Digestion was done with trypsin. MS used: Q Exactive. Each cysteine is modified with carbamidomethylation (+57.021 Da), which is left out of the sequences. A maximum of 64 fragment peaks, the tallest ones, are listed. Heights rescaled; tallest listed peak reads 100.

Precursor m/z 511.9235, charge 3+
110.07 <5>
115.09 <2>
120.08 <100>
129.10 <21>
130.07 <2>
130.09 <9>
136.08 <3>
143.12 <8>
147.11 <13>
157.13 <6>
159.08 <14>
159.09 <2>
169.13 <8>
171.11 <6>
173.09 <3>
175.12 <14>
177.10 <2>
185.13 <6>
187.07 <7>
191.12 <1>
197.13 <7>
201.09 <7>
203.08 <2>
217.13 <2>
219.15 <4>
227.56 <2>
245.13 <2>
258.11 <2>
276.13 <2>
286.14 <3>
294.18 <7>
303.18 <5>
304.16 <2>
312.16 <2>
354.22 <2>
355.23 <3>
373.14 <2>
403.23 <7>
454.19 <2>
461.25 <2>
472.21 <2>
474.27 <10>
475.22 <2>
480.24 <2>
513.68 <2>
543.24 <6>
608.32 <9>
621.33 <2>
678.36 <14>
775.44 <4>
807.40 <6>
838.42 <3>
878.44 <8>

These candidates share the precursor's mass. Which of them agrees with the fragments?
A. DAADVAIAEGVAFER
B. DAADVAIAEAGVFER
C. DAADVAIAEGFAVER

Best fit: C

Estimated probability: 99%
Ions assigned: 120.08 imm(F), 143.12 internal VA-CO, 157.13 internal AI-CO, 159.08 a2+, 171.11 internal VA, 173.09 internal AE-CO, 175.12 y1+, 185.13 internal AI, 187.07 b2+, 201.09 internal AE, 258.11 b3+, 276.13 internal GFA, 286.14 internal ADV, 304.16 y2+, 373.14 b4+, 403.23 y3+, 454.19 b5-H2O+, 472.21 b5+, 474.27 y4+, 543.24 b6+, 621.33 y5+, 678.36 y6+, 807.40 y7+, 878.44 y8+